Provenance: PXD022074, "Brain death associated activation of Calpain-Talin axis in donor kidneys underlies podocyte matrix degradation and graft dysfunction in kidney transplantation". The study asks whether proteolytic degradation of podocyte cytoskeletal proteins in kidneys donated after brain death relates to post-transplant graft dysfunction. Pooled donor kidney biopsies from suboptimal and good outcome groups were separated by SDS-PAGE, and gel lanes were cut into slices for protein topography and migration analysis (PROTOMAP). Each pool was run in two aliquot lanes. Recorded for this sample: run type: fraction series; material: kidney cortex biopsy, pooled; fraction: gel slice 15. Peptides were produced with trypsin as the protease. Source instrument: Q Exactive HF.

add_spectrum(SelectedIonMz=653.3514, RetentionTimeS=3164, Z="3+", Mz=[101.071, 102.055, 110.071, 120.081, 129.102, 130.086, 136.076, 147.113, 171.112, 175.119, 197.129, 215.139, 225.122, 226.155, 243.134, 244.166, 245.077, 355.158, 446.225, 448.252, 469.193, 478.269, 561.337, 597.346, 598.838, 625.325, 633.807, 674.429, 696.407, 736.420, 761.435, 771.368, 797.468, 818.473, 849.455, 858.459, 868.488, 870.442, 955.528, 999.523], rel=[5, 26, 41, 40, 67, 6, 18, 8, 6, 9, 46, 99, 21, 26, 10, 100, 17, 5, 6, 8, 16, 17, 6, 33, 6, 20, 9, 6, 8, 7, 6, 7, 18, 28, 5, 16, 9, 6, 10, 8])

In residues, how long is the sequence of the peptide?
Peptide length = 17 residues.

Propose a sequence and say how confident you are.
ELEDFKLQHGSILGFPK, probability 99%

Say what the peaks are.
y2 = 244.166; a2 = 215.139; y1-H2O = 129.102; immonium H = 110.071; immonium F = 120.081; y8 = 818.473; y2-H2O = 226.155; a1 = 102.055; b2-H2O = 225.122; y9²⁺ = 478.269; internal ED = 245.077; b4-H2O = 469.193; y15²⁺ = 858.459; b2 = 243.134; y9 = 955.528; b11-H2O²⁺ = 633.807; y1 = 147.113; y4 = 448.252; y13²⁺ = 736.420; y11²⁺ = 598.838; y5 = 561.337; y1-NH3 = 130.086; y6 = 674.429; internal LG = 171.112; immonium Q = 101.071; y15-H2O²⁺ = 849.455